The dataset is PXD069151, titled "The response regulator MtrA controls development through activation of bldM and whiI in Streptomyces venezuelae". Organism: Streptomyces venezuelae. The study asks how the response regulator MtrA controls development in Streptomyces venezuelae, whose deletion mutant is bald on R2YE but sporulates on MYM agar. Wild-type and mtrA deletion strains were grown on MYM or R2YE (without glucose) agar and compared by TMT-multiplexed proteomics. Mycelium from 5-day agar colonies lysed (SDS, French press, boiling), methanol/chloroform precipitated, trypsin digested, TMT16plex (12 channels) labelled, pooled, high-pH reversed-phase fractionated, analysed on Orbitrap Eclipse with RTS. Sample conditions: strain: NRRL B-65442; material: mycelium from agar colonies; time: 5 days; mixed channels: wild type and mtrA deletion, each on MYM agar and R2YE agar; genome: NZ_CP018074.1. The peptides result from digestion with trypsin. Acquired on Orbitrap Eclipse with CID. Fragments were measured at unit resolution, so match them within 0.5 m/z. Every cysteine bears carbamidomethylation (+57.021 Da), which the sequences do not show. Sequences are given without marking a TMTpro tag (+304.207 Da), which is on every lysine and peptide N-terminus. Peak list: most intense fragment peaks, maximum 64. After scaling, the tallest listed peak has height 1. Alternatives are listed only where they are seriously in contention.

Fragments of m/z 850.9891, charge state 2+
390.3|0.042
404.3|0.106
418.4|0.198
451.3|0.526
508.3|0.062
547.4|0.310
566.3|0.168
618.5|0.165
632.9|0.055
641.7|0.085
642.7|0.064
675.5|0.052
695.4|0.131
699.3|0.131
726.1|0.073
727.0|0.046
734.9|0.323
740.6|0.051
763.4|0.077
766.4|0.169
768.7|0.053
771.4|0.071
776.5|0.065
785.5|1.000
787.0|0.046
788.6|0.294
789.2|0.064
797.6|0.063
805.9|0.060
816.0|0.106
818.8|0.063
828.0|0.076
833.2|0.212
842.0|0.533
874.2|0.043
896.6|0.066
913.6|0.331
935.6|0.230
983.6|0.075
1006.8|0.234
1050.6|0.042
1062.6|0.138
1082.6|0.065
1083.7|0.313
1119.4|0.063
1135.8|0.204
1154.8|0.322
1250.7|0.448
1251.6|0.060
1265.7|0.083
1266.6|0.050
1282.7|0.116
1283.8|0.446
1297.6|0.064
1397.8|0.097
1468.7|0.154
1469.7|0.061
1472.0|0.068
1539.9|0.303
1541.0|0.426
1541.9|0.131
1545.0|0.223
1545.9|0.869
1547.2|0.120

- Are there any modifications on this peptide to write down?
  None to report.

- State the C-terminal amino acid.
  Residue: lysine (K).

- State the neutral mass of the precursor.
  Taking the proton mass 1.00728 off the m/z and then multiplying by 2 gives 1699.964 Da.

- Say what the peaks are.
  451.3 y1 +K
566.3 y2 +D
695.4 y3 +E
766.4 y4 +A
913.6 y5 +F
1083.7 y7 +GL
1154.8 y8 +A
1283.8 y9 +E
418.4 b1 +I
547.4 b2 +E
618.5 b3 +A
675.5 b4 +G
788.6 b5 +L
935.6 b6 +F
1006.8 b7 +A
1135.8 b8 +E
1250.7 b9 +D
896.6 y5-NH3
1265.7 y9-H2O
390.3 a1
842.0 prec-H2O++
1251.6 b9 M+1
1266.6 y9-H2O M+1

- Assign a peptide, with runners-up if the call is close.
  IEAGLFAEDK
Reliability: 99%

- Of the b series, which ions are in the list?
  b1, b2, b3, b4, b5, b6, b7, b8 and b9.

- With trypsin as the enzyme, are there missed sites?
  No site was missed.

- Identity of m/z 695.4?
  That peak, m/z 695.4, is y3: the last 3 residues (EDK), charge 1+.